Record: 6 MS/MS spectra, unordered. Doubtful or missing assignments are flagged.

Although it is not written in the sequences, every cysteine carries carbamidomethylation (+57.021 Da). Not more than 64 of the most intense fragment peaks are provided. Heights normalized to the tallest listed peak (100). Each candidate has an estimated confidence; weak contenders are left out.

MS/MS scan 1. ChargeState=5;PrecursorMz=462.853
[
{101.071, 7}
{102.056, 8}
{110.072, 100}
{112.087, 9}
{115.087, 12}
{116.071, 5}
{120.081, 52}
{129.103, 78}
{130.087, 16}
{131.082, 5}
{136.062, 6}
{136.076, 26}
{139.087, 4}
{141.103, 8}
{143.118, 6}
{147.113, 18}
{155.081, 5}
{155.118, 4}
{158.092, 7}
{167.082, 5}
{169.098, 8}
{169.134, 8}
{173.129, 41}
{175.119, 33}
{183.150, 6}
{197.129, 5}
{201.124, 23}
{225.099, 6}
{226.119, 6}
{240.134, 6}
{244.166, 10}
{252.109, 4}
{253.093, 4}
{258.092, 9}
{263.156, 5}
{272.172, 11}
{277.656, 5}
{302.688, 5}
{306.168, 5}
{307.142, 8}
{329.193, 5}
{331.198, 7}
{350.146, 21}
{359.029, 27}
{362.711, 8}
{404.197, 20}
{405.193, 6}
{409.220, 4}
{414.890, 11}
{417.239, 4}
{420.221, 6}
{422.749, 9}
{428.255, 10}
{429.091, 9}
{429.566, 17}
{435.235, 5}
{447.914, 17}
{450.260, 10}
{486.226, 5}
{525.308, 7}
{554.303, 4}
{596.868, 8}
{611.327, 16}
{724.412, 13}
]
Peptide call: unassigned

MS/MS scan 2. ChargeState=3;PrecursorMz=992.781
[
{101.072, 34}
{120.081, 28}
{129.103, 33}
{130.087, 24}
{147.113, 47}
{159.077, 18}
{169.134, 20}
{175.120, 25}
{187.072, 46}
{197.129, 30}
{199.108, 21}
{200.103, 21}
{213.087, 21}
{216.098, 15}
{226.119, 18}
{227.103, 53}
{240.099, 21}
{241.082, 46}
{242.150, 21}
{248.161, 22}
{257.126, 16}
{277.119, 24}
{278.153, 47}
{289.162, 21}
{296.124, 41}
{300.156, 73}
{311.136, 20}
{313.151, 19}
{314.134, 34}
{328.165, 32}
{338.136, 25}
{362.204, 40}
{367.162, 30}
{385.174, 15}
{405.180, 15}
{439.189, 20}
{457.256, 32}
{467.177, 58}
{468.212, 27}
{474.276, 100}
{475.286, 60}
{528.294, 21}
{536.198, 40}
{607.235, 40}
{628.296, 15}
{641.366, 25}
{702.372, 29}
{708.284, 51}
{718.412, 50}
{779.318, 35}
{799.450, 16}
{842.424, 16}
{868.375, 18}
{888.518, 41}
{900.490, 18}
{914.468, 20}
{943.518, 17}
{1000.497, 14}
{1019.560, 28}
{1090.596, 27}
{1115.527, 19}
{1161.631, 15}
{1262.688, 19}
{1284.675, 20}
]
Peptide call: DALFEQAQQLQSTDSVDGTAS[+79.9663]PMPVMK at M+2, probability 0.85
Annotation:
[
{101.072, 34} [imm(Q)]
{120.081, 28} [imm(F)]
{129.103, 33} [y1-H2O]
{130.087, 24} [y1-NH3]
{147.113, 47} [y1]
{159.077, 18} [a2]
{169.134, 20} [n/a]
{175.120, 25} [n/a]
{187.072, 46} [b2]
{197.129, 30} [n/a]
{199.108, 21} [n/a]
{200.103, 21} [n/a]
{213.087, 21} [n/a]
{216.098, 15} [n/a]
{226.119, 18} [n/a]
{227.103, 53} [n/a]
{240.099, 21} [n/a]
{241.082, 46} [n/a]
{242.150, 21} [n/a]
{248.161, 22} [n/a]
{257.126, 16} [n/a]
{277.119, 24} [n/a]
{278.153, 47} [y2]
{289.162, 21} [n/a]
{296.124, 41} [n/a]
{300.156, 73} [b3]
{311.136, 20} [n/a]
{313.151, 19} [n/a]
{314.134, 34} [n/a]
{328.165, 32} [int QAQ]
{338.136, 25} [n/a]
{362.204, 40} [n/a]
{367.162, 30} [n/a]
{385.174, 15} [n/a]
{405.180, 15} [int FEQ]
{439.189, 20} [n/a]
{457.256, 32} [n/a]
{467.177, 58} [n/a]
{468.212, 27} [n/a]
{474.276, 100} [y4]
{475.286, 60} [n/a]
{528.294, 21} [n/a]
{536.198, 40} [n/a]
{607.235, 40} [n/a]
{628.296, 15} [n/a]
{641.366, 25} [n/a]
{702.372, 29} [y6]
{708.284, 51} [n/a]
{718.412, 50} [n/a]
{779.318, 35} [n/a]
{799.450, 16} [n/a]
{842.424, 16} [y8-H3PO4]
{868.375, 18} [n/a]
{888.518, 41} [n/a]
{900.490, 18} [n/a]
{914.468, 20} [n/a]
{943.518, 17} [n/a]
{1000.497, 14} [y10-H3PO4]
{1019.560, 28} [n/a]
{1090.596, 27} [n/a]
{1115.527, 19} [y11-H3PO4]
{1161.631, 15} [n/a]
{1262.688, 19} [n/a]
{1284.675, 20} [n/a]
]

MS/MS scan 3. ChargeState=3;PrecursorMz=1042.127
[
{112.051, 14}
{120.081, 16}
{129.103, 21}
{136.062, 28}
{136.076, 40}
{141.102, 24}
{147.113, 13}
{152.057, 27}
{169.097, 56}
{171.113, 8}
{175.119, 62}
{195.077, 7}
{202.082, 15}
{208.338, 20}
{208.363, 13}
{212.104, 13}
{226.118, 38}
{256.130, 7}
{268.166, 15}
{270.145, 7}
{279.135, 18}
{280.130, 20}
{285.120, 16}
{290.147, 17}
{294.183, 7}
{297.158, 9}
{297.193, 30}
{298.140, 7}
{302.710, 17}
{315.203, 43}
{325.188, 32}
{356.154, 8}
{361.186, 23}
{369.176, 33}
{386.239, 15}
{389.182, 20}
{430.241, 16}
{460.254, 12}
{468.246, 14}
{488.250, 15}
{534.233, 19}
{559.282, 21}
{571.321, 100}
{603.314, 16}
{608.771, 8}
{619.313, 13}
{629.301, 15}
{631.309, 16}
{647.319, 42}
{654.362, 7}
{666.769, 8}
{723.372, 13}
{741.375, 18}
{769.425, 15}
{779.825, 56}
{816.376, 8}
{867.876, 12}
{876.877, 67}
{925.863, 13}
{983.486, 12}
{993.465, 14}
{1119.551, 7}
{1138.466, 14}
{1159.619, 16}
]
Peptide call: NSTAANSIASQPAGYVSTAPT[+79.9663]SGAST[+79.9663]PALDR at M+1, probability 0.15; or NSTAANSIASQPAGYVSTAPTS[+79.9663]GAST[+79.9663]PALDR at M+1, probability 0.10; or NSTAANSIASQPAGYVSTAPTSGAS[+79.9663]T[+79.9663]PALDR at M+1, probability 0.05
The site of the modification is ambiguous.
Annotation, assuming the first:
[
{112.051, 14} [n/a]
{120.081, 16} [n/a]
{129.103, 21} [n/a]
{136.062, 28} [n/a]
{136.076, 40} [imm(Y)]
{141.102, 24} [n/a]
{147.113, 13} [n/a]
{152.057, 27} [n/a]
{169.097, 56} [n/a]
{171.113, 8} [n/a]
{175.119, 62} [y1]
{195.077, 7} [n/a]
{202.082, 15} [b2]
{208.338, 20} [n/a]
{208.363, 13} [n/a]
{212.104, 13} [n/a]
{226.118, 38} [int PAG]
{256.130, 7} [n/a]
{268.166, 15} [n/a]
{270.145, 7} [int TAP]
{279.135, 18} [n/a]
{280.130, 20} [n/a]
{285.120, 16} [b3-H2O]
{290.147, 17} [y2]
{294.183, 7} [n/a]
{297.158, 9} [int QPA]
{297.193, 30} [n/a]
{298.140, 7} [n/a]
{302.710, 17} [n/a]
{315.203, 43} [n/a]
{325.188, 32} [n/a]
{356.154, 8} [b4-H2O]
{361.186, 23} [n/a]
{369.176, 33} [n/a]
{386.239, 15} [n/a]
{389.182, 20} [int PAGY]
{430.241, 16} [n/a]
{460.254, 12} [n/a]
{468.246, 14} [n/a]
{488.250, 15} [int PAGYV]
{534.233, 19} [n/a]
{559.282, 21} [n/a]
{571.321, 100} [y5]
{603.314, 16} [n/a]
{608.771, 8} [n/a]
{619.313, 13} [n/a]
{629.301, 15} [n/a]
{631.309, 16} [n/a]
{647.319, 42} [n/a]
{654.362, 7} [y6-H3PO4]
{666.769, 8} [y12^2+]
{723.372, 13} [n/a]
{741.375, 18} [n/a]
{769.425, 15} [n/a]
{779.825, 56} [n/a]
{816.376, 8} [n/a]
{867.876, 12} [n/a]
{876.877, 67} [n/a]
{925.863, 13} [n/a]
{983.486, 12} [n/a]
{993.465, 14} [n/a]
{1119.551, 7} [n/a]
{1138.466, 14} [n/a]
{1159.619, 16} [n/a]
]

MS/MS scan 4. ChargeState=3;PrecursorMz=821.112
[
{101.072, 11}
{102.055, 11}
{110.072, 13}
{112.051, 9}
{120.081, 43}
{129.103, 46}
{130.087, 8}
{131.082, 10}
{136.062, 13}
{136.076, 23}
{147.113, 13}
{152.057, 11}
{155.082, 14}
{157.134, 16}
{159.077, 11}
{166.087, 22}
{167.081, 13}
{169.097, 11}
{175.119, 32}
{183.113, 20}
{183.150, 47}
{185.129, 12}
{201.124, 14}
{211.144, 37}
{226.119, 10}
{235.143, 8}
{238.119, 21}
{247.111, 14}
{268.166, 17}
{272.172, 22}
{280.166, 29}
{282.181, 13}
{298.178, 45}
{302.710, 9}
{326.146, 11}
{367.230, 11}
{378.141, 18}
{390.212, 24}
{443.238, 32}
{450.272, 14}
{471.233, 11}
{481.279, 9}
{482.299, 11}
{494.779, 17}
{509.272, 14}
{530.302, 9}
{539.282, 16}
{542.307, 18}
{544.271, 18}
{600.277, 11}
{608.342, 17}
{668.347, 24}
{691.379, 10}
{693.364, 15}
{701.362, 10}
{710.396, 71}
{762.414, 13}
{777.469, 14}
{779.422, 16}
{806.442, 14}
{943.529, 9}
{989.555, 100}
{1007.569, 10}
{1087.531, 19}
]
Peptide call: ALPLSPGSPGIVTAIPLS[+79.9663]PAVGNPR, probability 0.90
Annotation:
[
{101.072, 11} [n/a]
{102.055, 11} [n/a]
{110.072, 13} [n/a]
{112.051, 9} [n/a]
{120.081, 43} [n/a]
{129.103, 46} [n/a]
{130.087, 8} [n/a]
{131.082, 10} [n/a]
{136.062, 13} [n/a]
{136.076, 23} [n/a]
{147.113, 13} [n/a]
{152.057, 11} [n/a]
{155.082, 14} [n/a]
{157.134, 16} [a2]
{159.077, 11} [n/a]
{166.087, 22} [n/a]
{167.081, 13} [n/a]
{169.097, 11} [n/a]
{175.119, 32} [y1]
{183.113, 20} [n/a]
{183.150, 47} [n/a]
{185.129, 12} [b2]
{201.124, 14} [n/a]
{211.144, 37} [n/a]
{226.119, 10} [n/a]
{235.143, 8} [n/a]
{238.119, 21} [n/a]
{247.111, 14} [n/a]
{268.166, 17} [int PGI]
{272.172, 22} [y2]
{280.166, 29} [int PLS-H2O]
{282.181, 13} [b3]
{298.178, 45} [int PLS]
{302.710, 9} [n/a]
{326.146, 11} [n/a]
{367.230, 11} [n/a]
{378.141, 18} [int PLS[+79.9663]]
{390.212, 24} [y8-H3PO4^2+]
{443.238, 32} [y4]
{450.272, 14} [n/a]
{471.233, 11} [n/a]
{481.279, 9} [n/a]
{482.299, 11} [b5]
{494.779, 17} [n/a]
{509.272, 14} [int PGSPGI]
{530.302, 9} [n/a]
{539.282, 16} [int PLSPGS]
{542.307, 18} [y5]
{544.271, 18} [y10^2+]
{600.277, 11} [n/a]
{608.342, 17} [n/a]
{668.347, 24} [n/a]
{691.379, 10} [n/a]
{693.364, 15} [y7-NH3]
{701.362, 10} [n/a]
{710.396, 71} [y7]
{762.414, 13} [n/a]
{777.469, 14} [n/a]
{779.422, 16} [y8-H3PO4]
{806.442, 14} [n/a]
{943.529, 9} [n/a]
{989.555, 100} [y10-H3PO4]
{1007.569, 10} [n/a]
{1087.531, 19} [y10]
]

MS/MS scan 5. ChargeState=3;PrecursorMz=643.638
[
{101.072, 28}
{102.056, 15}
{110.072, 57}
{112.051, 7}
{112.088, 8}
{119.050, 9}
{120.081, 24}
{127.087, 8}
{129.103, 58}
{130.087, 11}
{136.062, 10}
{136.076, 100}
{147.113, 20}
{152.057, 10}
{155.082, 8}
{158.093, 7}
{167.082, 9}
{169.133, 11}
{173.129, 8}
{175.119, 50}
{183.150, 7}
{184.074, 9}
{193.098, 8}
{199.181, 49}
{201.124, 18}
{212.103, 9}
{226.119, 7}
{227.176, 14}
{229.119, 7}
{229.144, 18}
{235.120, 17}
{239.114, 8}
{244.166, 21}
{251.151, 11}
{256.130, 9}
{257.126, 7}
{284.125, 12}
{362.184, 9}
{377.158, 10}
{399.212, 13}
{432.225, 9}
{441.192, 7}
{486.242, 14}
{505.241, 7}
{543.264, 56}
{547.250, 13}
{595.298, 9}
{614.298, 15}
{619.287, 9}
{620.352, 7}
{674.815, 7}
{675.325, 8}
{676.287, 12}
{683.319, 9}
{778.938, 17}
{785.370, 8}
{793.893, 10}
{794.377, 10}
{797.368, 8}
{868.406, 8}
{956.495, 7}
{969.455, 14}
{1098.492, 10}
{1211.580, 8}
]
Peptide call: LLQQHLETAS[+79.9663]NAGSSHR, probability 0.98
Annotation:
[
{101.072, 28} [imm(Q)]
{102.056, 15} [imm(E)]
{110.072, 57} [imm(H)]
{112.051, 7} [n/a]
{112.088, 8} [imm(R-NH3)]
{119.050, 9} [n/a]
{120.081, 24} [n/a]
{127.087, 8} [n/a]
{129.103, 58} [n/a]
{130.087, 11} [n/a]
{136.062, 10} [n/a]
{136.076, 100} [n/a]
{147.113, 20} [n/a]
{152.057, 10} [n/a]
{155.082, 8} [n/a]
{158.093, 7} [y1-NH3]
{167.082, 9} [n/a]
{169.133, 11} [n/a]
{173.129, 8} [n/a]
{175.119, 50} [y1]
{183.150, 7} [n/a]
{184.074, 9} [n/a]
{193.098, 8} [n/a]
{199.181, 49} [a2]
{201.124, 18} [n/a]
{212.103, 9} [n/a]
{226.119, 7} [n/a]
{227.176, 14} [b2]
{229.119, 7} [n/a]
{229.144, 18} [n/a]
{235.120, 17} [n/a]
{239.114, 8} [n/a]
{244.166, 21} [n/a]
{251.151, 11} [n/a]
{256.130, 9} [n/a]
{257.126, 7} [n/a]
{284.125, 12} [n/a]
{362.184, 9} [n/a]
{377.158, 10} [n/a]
{399.212, 13} [y3]
{432.225, 9} [n/a]
{441.192, 7} [n/a]
{486.242, 14} [y4]
{505.241, 7} [n/a]
{543.264, 56} [y5]
{547.250, 13} [n/a]
{595.298, 9} [n/a]
{614.298, 15} [y6]
{619.287, 9} [n/a]
{620.352, 7} [b5]
{674.815, 7} [y13-H3PO4^2+]
{675.325, 8} [n/a]
{676.287, 12} [n/a]
{683.319, 9} [n/a]
{778.938, 17} [n/a]
{785.370, 8} [n/a]
{793.893, 10} [n/a]
{794.377, 10} [n/a]
{797.368, 8} [y8-H3PO4]
{868.406, 8} [y9-H3PO4]
{956.495, 7} [n/a]
{969.455, 14} [y10-H3PO4]
{1098.492, 10} [y11-H3PO4]
{1211.580, 8} [y12-H3PO4]
]

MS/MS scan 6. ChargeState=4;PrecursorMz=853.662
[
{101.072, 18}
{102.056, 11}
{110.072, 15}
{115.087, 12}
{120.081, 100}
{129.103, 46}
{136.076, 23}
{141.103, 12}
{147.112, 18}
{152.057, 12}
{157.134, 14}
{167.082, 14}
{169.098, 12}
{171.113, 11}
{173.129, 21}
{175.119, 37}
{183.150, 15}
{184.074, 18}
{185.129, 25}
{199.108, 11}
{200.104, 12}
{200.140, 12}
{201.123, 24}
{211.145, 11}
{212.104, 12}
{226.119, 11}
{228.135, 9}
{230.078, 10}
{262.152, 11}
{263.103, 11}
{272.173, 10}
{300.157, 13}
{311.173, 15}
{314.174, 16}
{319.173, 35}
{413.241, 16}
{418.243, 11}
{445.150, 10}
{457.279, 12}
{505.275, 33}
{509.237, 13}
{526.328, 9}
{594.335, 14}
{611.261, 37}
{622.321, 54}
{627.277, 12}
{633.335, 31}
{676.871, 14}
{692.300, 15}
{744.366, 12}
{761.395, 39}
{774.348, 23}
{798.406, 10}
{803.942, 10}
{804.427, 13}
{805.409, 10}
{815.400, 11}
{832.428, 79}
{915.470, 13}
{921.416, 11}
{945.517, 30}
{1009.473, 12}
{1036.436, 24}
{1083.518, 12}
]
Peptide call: LAEVLPS[+79.9663]PTSGIPPGSSGGSFFDNALAQQSVGSR at M+1, probability 0.70; or LAEVLPSPTS[+79.9663]GIPPGSSGGSFFDNALAQQSVGSR at M+1, probability 0.10; or LAEVLPSPT[+79.9663]SGIPPGSSGGSFFDNALAQQSVGSR at M+1, probability 0.10
The site of the modification is ambiguous.
Annotation, assuming the first:
[
{101.072, 18} [imm(Q)]
{102.056, 11} [imm(E)]
{110.072, 15} [n/a]
{115.087, 12} [n/a]
{120.081, 100} [imm(F)]
{129.103, 46} [n/a]
{136.076, 23} [n/a]
{141.103, 12} [n/a]
{147.112, 18} [n/a]
{152.057, 12} [n/a]
{157.134, 14} [a2]
{167.082, 14} [n/a]
{169.098, 12} [n/a]
{171.113, 11} [int GI]
{173.129, 21} [n/a]
{175.119, 37} [y1]
{183.150, 15} [int LP-CO]
{184.074, 18} [n/a]
{185.129, 25} [b2]
{199.108, 11} [int PT]
{200.104, 12} [int AQ]
{200.140, 12} [n/a]
{201.123, 24} [n/a]
{211.145, 11} [int LP]
{212.104, 12} [n/a]
{226.119, 11} [n/a]
{228.135, 9} [n/a]
{230.078, 10} [int DN]
{262.152, 11} [y2]
{263.103, 11} [int FD]
{272.173, 10} [n/a]
{300.157, 13} [int AEV]
{311.173, 15} [n/a]
{314.174, 16} [b3]
{319.173, 35} [y3]
{413.241, 16} [b4]
{418.243, 11} [y4]
{445.150, 10} [n/a]
{457.279, 12} [n/a]
{505.275, 33} [y5]
{509.237, 13} [n/a]
{526.328, 9} [b5]
{594.335, 14} [n/a]
{611.261, 37} [n/a]
{622.321, 54} [n/a]
{627.277, 12} [n/a]
{633.335, 31} [y6]
{676.871, 14} [n/a]
{692.300, 15} [n/a]
{744.366, 12} [y7-NH3]
{761.395, 39} [y7]
{774.348, 23} [n/a]
{798.406, 10} [n/a]
{803.942, 10} [n/a]
{804.427, 13} [n/a]
{805.409, 10} [n/a]
{815.400, 11} [y8-NH3]
{832.428, 79} [y8]
{915.470, 13} [n/a]
{921.416, 11} [n/a]
{945.517, 30} [y9]
{1009.473, 12} [n/a]
{1036.436, 24} [n/a]
{1083.518, 12} [y22^2+]
]

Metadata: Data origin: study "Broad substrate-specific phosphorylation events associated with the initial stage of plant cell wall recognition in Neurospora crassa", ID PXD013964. The sample analysed here came from Neurospora crassa. The protease used was trypsin. The measurements were made on Q Exactive.